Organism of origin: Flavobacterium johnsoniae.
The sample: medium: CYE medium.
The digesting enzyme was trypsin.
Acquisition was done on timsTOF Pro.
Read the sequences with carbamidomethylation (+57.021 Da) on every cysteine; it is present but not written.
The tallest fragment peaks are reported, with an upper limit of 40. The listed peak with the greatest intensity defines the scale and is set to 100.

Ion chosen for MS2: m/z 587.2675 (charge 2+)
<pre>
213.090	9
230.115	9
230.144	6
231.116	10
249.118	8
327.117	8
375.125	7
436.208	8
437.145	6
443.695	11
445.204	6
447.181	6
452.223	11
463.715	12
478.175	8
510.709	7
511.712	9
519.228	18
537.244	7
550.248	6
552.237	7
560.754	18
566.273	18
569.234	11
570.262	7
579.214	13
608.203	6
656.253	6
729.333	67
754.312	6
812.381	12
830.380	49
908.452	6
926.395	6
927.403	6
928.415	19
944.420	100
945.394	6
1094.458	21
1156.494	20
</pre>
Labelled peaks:
m/z 452.223: y3
m/z 566.273: y4
m/z 729.333: y5
m/z 830.380: y6
m/z 944.420: y7
m/z 230.115: b2
m/z 445.204: b4
m/z 812.381: y6-H2O
m/z 927.403: y7-NH3
m/z 463.715: y7-H2O^2+
m/z 213.090: b2-NH3
Leading candidate: TQNTYNYNR (almost certain)
Mods: none
Elemental formula: C49H72N16O18
Calculated monoisotopic mass: 1172.5210 Da
Precursor error: -0.5 ppm
Bonds covered: 5 of 8
Protein: DUF3300 domain-containing protein (SAMN05444388_102334, A0A1M5J0N9)
Location: 255-263
Species: Flavobacterium johnsoniae
Measured neutral mass: 1172.520 Da